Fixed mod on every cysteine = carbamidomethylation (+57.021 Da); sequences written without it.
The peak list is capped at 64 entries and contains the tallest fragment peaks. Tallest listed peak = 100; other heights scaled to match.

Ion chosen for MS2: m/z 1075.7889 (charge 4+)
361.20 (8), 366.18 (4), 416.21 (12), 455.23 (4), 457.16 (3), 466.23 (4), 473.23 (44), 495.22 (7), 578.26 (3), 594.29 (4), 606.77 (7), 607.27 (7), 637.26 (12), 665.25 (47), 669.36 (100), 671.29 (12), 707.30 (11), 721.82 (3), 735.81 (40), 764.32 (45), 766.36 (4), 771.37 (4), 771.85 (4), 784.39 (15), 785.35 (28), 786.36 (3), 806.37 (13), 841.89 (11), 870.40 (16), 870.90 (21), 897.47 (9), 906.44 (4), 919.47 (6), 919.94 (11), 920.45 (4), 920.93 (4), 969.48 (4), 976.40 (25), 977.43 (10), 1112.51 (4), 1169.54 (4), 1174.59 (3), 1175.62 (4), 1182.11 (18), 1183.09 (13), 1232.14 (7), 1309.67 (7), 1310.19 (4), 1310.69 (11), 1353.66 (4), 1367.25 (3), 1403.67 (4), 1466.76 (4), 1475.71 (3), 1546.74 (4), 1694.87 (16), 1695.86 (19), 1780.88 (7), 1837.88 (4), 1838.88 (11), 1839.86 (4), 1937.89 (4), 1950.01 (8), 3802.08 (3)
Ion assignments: 366.18 (int(VHE)), 416.21 (y4), 455.23 (y5-H2O), 457.16 (b4), 466.23 (int(PVGPD)), 473.23 (y5), 495.22 (int(VHEE)), 578.26 (int(PDVHE)), 594.29 (y16+++), 606.77 (b11++), 607.27 (b11++ M+1), 637.26 (a6), 665.25 (b6), 669.36 (y7), 671.29 (b12++), 707.30 (int(PDVHEE)), 735.81 (b13++), 764.32 (b7), 784.39 (y8), 785.35 (b14++), 841.89 (b15++), 870.40 (b16++), 870.90 (b16++ M+1), 897.47 (y9), 919.94 (b17++), 969.48 (b18++), 976.40 (b9), 1182.11 (y22++), 1232.14 (b23++), 1309.67 (y25++), 1546.74 (y14), 1780.88 (y16), 1837.88 (y17), 1838.88 (b17), 1937.89 (b18)
Potential peptides: {"[Gln->pyro-Glu]-QDTEAHVPDVHEEVLGVVPITTLGPHNYCVILDPVGPDGK": 0.99}
Matched intensity: 76%
Bond coverage: 20 of 39
Protein match: Major vault protein (MVP, Q14764)
Protein positions: 254-293
Precursor neutral mass: 4299.126 Da
Order taken from the database: Q1-E4, A5-H6, P8-D9, V10-H11, P19-L23, P25-H26, N27-I31, P34-V35, P37-K40

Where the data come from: This sample is of Homo sapiens origin. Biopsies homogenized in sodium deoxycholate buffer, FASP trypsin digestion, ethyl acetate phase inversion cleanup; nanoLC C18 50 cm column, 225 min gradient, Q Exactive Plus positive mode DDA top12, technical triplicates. Peptide fragmentation: HCD.